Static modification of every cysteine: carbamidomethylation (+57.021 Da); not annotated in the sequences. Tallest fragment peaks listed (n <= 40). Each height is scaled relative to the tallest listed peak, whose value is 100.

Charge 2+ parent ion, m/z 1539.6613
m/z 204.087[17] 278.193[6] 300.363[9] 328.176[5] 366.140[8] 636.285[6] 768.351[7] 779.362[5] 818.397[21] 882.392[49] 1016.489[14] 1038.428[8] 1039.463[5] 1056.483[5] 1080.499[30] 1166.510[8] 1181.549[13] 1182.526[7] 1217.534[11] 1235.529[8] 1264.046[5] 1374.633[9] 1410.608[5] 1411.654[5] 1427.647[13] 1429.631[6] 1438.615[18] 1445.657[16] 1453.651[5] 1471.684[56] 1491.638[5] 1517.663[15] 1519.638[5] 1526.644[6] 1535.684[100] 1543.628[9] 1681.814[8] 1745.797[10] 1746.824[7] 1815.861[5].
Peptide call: YSLADQTSGDQS[Phospho]PLPPCTPTPPCAEM[Oxidation]R[Label:13C(6)], probability 0.90
PTMs: phosphorylation on S12, oxidation on M26 and a heavy SILAC label on R27
Elemental formula: C118[13C]6H195N34O49PS3
Theoretical neutral mass: 3077.2913 Da
Precursor error: +5.4 ppm
Intensity explained: 72%
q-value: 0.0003
Organism: Homo sapiens
Observed mass: 3077.308 Da
What each peak is: 1535.68 -> y(13); 1471.68 -> y(13)-CH4SO; 882.39 -> y(7); 1080.50 -> y(9); 818.40 -> y(7)-CH4SO; 1438.62 -> y(12); 1445.66 -> b(14)-H3PO4; 1517.66 -> y(13)-H2O; 1181.55 -> y(10); 1745.80 -> y(15); 1374.63 -> y(12)-CH4SO; 1543.63 -> b(14); 1681.81 -> y(15)-CH4SO; 1235.53 -> b(12)-H3PO4; 1038.43 -> b(10); 1166.51 -> b(11); 768.35 -> y(13) 2+; 779.36 -> b(7); 328.18 -> y(2)

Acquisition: Derived from Homo sapiens. Protein digestion was performed with trypsin. Acquired on Q Exactive HF-X with HCD.